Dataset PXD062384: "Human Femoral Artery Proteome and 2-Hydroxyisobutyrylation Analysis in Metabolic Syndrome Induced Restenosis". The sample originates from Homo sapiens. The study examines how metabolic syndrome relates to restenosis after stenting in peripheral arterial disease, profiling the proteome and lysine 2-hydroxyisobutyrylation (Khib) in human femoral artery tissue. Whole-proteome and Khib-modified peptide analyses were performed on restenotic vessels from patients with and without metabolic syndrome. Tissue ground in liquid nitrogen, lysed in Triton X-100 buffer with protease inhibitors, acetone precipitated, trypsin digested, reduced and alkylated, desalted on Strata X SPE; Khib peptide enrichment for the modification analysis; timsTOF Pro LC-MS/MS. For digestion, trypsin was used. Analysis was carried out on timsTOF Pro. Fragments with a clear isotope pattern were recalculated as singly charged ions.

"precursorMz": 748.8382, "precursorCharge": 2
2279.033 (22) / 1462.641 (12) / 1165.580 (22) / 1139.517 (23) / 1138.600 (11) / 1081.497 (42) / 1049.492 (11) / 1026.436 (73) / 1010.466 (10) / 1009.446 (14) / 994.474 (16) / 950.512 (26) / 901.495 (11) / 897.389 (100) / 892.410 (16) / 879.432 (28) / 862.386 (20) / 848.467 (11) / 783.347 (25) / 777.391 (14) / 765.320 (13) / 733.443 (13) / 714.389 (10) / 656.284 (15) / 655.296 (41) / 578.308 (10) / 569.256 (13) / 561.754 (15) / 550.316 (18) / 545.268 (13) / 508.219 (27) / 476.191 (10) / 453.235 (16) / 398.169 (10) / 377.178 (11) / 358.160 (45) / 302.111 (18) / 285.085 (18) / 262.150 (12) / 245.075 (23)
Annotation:
y2 +SR	262.150
y3 +D	377.178
y4 +M	508.219
y5 +F	655.296
y6 +Q	783.347
y7 +N	897.389
y8 +E	1026.436
y9 +L	1139.517
b2 +ED	245.075
b3 +I	358.160
y9-NH3^2	561.754
b4-H2O	453.235
What it could be:
1) EDILENQFMDSR (confidence 99%)
Modified residues: none
Molecular formula: C62H97N17O24S
Mass error: +0.4 ppm
Bond coverage: 9 of 11
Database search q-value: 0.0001
Species: Homo sapiens
Observed mass: 1495.662 Da
Residues the ladder does not order: E1-D2, S11-R12